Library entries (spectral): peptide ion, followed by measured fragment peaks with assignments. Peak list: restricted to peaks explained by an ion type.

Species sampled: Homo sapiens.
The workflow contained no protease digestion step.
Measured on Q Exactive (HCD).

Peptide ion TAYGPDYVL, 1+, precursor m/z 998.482
136.075 | 32 = imm Y; 173.092 | 11 = b2+; 270.108 | 43 = internal GPD; 318.144 | 7 = internal YGP; 336.156 | 11 = b3+; 375.165 | 7 = b4-H2O+;
376.150 | 68 = internal PDY; 393.176 | 18 = b4+; 433.171 | 100 = internal YGPD; 475.218 | 48 = internal PDYV; 587.245 | 42 = b6-H2O+; 605.254 | 20 = b6+;
606.312 | 45 = y5+; 663.334 | 29 = y6+; 740.325 | 26 = a7+; 750.309 | 53 = b7-H2O+; 768.320 | 36 = b7+; 826.397 | 30 = y7+;
839.392 | 13 = a8+; 849.377 | 33 = b8-H2O+; 867.388 | 25 = b8+
How sure: 99%

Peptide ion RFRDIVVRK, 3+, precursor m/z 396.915
129.102 | 100 = y1-H2O+; 130.086 | 21 = y1-NH3+; 147.113 | 21 = y1+; 230.643 | 13 = b3++; 288.156 | 63 = b4++; 391.240 | 89 = precursor-NH3+++;
394.231 | 9 = b6++; 402.282 | 14 = y3+; 443.768 | 8 = b7++; 501.352 | 12 = y4+; 558.277 | 20 = b4-NH3+; 614.433 | 22 = y5+
How sure: 99%